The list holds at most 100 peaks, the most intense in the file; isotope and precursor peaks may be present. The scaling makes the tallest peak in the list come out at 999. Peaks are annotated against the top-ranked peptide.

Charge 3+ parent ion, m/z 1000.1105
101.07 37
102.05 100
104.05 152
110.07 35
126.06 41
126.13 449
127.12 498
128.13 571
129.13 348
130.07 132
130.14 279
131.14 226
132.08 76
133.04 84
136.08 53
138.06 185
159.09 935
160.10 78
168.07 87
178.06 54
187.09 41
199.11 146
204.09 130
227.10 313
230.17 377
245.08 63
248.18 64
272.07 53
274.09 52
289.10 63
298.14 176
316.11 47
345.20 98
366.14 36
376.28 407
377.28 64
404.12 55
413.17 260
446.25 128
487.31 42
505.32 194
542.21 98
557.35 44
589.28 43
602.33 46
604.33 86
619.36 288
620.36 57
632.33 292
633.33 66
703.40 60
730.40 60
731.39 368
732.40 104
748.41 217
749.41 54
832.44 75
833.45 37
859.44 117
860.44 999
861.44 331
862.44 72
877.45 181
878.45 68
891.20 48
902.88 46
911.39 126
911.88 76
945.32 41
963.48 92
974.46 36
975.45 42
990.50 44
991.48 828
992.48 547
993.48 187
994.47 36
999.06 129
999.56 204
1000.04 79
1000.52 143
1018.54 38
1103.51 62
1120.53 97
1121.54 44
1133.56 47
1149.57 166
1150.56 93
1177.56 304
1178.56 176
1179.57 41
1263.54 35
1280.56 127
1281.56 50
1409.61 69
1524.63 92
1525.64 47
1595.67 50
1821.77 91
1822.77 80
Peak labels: y1 at 376.28; y2 at 505.32; y3 at 619.36; y4 at 748.41; y5 at 877.45; y7 at 1120.53; y8 at 1280.56; y9 at 1409.61; y10 at 1524.63; y11 at 1595.67; y13 at 1821.77; y13++ at 911.39; b1 at 345.20; b2 at 446.25; b3 at 632.33; b4 at 731.39; b5 at 860.44; b6 at 991.48; b7 at 1177.56; y2-H2O at 487.31; y3-NH3 at 602.33; y4-H2O at 730.40; y5-H2O at 859.44; y6-H2O at 974.46; y6-NH3 at 975.45; y7-NH3 at 1103.51; y8-NH3 at 1263.54; a3 at 604.33; a4 at 703.40; a5 at 832.44; a6 at 963.48; a7 at 1149.57; PE-CO internal at 199.11; PE internal at 227.10; DE internal at 245.08; C(+57.02)Q internal at 289.10; PEA internal at 298.14; EAD internal at 316.11; C(+57.02)QD internal at 404.12; PEAD internal at 413.17; PEADE internal at 542.21; imm Q at 101.07; imm E at 102.05; imm M at 104.05; imm C(cam) at 133.04; imm W at 159.09; whole tag at 230.17; reporter at 126.13; reporter at 127.12; reporter at 128.13; reporter at 129.13; reporter at 130.14; reporter at 131.14; imm W M+1 at 160.10; y1 M+1 at 377.28; y3 M+1 at 620.36; b3 M+1 at 633.33; b4 M+1 at 732.40; y4 M+1 at 749.41; a5 M+1 at 833.45; b5 M+1 at 861.44; b5 M+2 at 862.44; y5 M+1 at 878.45; y13++ M+1 at 911.88; b6 M+1 at 992.48; b6 M+2 at 993.48; b6 M+3 at 994.47; y7 M+1 at 1121.54; a7 M+1 at 1150.56; b7 M+1 at 1178.56; b7 M+2 at 1179.57; y8 M+1 at 1281.56; y10 M+1 at 1525.64; y13 M+1 at 1822.77
Assignment: (+229.16)-DTWVEMWPEADEC(+57.02)QDEENEK(+229.16)
Chance of being right: 0.99
Precursor error: +1.6 ppm
Matched intensity: 87%
Cleavages seen: 17 of 19
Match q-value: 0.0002
From protein: Complement C3 (C3, A0A8C0NYP3)
Observed mass: 2997.310 Da
Stretches of unproven order: P8-E9, Q14-D15

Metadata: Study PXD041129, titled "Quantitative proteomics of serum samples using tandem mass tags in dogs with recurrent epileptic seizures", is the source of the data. Biological source: Canis lupus. Conditions of this sample: material: serum. Proteins were proteolysed with trypsin. The peptides were measured on Q Exactive.